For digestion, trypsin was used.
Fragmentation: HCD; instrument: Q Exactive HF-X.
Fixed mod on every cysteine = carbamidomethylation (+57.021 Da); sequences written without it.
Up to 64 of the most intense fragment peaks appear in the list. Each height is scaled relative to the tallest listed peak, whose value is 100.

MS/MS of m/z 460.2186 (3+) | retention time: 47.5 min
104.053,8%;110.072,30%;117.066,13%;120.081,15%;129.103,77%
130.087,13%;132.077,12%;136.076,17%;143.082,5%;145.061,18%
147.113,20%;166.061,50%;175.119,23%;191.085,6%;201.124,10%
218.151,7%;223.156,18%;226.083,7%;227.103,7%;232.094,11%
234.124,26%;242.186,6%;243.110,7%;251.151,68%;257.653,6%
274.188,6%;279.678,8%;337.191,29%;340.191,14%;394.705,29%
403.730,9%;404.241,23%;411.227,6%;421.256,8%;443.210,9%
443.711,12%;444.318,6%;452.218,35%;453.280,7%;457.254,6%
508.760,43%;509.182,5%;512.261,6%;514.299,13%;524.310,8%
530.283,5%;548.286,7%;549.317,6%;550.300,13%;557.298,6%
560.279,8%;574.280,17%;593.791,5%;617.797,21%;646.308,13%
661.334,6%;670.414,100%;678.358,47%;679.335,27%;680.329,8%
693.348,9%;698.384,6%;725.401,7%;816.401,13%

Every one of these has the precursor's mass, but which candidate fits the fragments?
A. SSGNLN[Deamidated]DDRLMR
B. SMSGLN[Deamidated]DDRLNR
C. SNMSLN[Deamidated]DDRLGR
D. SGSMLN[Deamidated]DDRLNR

D

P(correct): 99%
Fragment matches: 175.119 is y1; 279.678 is y4(2+); 337.191 is y5(2+); 394.705 is y6(2+); 452.218 is y7(2+); 508.760 is y8(2+); 574.280 is y9(2+); 617.797 is y10(2+); 646.308 is y11(2+); 145.061 is b2; 232.094 is b3; 443.210 is y7-H2O(2+); 117.066 is a2; 104.053 is immonium M